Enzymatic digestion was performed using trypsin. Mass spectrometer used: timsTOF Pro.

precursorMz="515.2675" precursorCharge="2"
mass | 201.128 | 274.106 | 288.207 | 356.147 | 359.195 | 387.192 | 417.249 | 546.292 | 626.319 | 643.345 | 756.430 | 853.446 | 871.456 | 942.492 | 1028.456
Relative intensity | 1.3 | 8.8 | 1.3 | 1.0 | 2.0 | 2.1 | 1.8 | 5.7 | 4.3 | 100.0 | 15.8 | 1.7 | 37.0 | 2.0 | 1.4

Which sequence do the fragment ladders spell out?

The precursor m/z of 515.2675 at charge 2+ translates to a neutral mass of 1028.520 Da.

The y ladder begins at 19.018 (water plus a proton) and is read from the C-terminus:
y2 288.207: +269.189 = a gap, perhaps L/I + R
y3 417.249: +129.042 = E
y4 546.292: +129.043 = E
y5 643.345: +97.053 = P
y6 756.430: +113.085 = L/I
y7 871.456: +115.026 = D
y8 942.492: +71.036 = A
From the end of the y ladder to the whole peptide (MH+): 87.04 = S

Reading from the N-terminal end, the b series starts at a proton (1.007):
b ion 274.106: +273.099 = a gap, perhaps C(+57.02) + L/I, or S + W
b ion 387.192: +113.086 = L/I

Reading, N- to C-terminus: SADLPEE<269.189> (unresolved stretches are given as masses). L stands for leucine or isoleucine, which have the same mass.

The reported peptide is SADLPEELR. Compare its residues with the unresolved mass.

269.189: LR, 269.185 by calculation
Whole peptide: calculated 1028.514 Da, measured 1028.520.

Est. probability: 99%
Identified fragments: b3 at 274.106 | y2 at 288.207 | PEE internal at 356.147 | a4 at 359.195 | b4 at 387.192 | y3 at 417.249 | y4 at 546.292 | y5-NH3 at 626.319 | y5 at 643.345 | y6 at 756.430 | y7-H2O at 853.446 | y7 at 871.456 | y8 at 942.492